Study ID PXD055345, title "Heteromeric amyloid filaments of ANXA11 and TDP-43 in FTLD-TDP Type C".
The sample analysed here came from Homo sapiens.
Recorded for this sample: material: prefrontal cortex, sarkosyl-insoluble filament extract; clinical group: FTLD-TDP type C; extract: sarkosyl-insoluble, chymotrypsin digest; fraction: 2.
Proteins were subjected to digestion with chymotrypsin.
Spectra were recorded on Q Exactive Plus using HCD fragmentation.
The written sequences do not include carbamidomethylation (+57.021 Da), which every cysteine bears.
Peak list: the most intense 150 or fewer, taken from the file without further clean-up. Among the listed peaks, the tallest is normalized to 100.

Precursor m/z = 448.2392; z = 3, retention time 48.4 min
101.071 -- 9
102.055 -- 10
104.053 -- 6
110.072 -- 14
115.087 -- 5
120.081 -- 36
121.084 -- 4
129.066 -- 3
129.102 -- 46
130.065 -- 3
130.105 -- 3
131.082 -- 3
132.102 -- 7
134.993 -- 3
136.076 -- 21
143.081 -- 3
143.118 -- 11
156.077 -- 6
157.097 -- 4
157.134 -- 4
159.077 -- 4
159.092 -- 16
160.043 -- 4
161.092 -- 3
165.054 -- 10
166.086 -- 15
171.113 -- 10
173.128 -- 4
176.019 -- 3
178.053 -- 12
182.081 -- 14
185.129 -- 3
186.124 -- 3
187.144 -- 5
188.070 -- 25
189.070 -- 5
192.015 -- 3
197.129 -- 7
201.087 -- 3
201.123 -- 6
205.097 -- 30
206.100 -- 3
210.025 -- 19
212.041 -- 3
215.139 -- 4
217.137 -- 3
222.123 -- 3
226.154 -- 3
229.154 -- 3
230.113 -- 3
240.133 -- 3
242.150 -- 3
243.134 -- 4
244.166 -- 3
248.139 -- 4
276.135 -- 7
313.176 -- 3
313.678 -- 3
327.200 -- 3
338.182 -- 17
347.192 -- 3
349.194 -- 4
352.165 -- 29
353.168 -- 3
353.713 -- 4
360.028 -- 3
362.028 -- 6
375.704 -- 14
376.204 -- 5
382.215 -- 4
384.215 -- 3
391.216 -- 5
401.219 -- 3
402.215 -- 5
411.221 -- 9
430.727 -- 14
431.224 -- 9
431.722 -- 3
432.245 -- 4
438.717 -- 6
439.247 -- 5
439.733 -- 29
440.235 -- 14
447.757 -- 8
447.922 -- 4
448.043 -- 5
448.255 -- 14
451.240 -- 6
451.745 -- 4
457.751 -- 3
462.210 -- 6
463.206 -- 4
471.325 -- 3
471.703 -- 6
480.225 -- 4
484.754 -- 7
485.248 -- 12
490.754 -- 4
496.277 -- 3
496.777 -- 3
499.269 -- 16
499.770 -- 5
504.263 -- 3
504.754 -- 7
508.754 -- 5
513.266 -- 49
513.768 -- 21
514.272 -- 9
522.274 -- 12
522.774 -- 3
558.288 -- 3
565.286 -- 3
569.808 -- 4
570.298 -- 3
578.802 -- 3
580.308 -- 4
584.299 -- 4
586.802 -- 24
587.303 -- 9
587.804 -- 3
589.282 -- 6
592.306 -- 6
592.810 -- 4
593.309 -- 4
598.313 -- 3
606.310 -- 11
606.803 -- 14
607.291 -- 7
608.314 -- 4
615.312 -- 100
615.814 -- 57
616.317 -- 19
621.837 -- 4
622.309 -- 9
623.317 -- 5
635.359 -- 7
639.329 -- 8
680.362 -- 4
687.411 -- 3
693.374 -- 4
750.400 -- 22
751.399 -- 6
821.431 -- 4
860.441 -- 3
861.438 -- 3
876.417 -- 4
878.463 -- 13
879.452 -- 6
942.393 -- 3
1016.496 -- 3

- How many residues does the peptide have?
  Its length is 11 residues.

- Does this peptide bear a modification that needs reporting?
  No, none.

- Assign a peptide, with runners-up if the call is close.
  LGGVDRHKQFW - near certain

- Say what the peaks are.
  y10++ at 615.31, y10++ isotope at 615.81, imm. F at 120.08, y1 at 205.10, y2 at 352.17, y9++ at 586.80, y10++ 2nd isotope at 616.32, imm. W at 159.09, imm. H at 110.07, y10-NH3++ at 606.80, a2 at 143.12, y10-H2O++ at 606.31, b2 at 171.11, y9++ isotope at 587.30, imm. Q at 101.07, y3-H2O at 462.21, y6++ at 451.24, y7++ at 508.75, y6++ isotope at 451.75, b8++ at 432.25, b10++ at 569.81, imm. F isotope at 121.08, y4 at 608.31, y3 at 480.23, y9++ 2nd isotope at 587.80, y2 isotope at 353.17, y8++ at 558.29, b9++ at 496.28, y1 isotope at 206.10, b9++ isotope at 496.78, y7 at 1016.50, b4 at 327.20

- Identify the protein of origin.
  ADP/ATP translocase 1 (SLC25A4, P12235), residues 100 to 110.